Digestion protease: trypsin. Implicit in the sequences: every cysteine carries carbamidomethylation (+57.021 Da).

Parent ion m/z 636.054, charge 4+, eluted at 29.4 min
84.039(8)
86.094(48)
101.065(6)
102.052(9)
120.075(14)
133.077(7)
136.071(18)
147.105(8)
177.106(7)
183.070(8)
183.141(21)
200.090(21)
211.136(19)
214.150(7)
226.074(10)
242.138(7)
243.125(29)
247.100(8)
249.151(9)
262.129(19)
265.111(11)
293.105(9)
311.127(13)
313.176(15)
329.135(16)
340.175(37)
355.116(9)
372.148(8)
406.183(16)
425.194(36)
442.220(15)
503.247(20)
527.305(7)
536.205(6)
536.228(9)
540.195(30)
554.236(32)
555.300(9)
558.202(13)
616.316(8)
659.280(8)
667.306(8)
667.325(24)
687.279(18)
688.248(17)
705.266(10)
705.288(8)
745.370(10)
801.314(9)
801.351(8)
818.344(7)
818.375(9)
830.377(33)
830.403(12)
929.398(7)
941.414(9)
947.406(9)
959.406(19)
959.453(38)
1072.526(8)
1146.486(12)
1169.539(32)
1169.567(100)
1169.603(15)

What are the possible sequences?
ENEQGFLEAQIIPIEYLEYDK, probability 99%

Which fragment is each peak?
immonium L/I: 86.09
internal PIEY: 503.25
y4-H2O: 536.23
b5-H2O: 540.20
y4: 554.24
y5: 667.33
b6-H2O: 687.28
b6-NH3: 688.25
b6: 705.29
b7-NH3: 801.35
b7: 818.38
y6: 830.40
b8-H2O: 929.40
y7-H2O: 941.41
b8: 947.41
y7: 959.45
y8: 1072.53
b10: 1146.49
y9: 1169.57

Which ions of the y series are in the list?
y4, y5, y6, y7, y8 and y9.

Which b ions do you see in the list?
b6, b7, b8 and b10.

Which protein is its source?
Lon protease (lon, A0A6F8EKQ1, Helicobacter pylori), residues 102 to 122.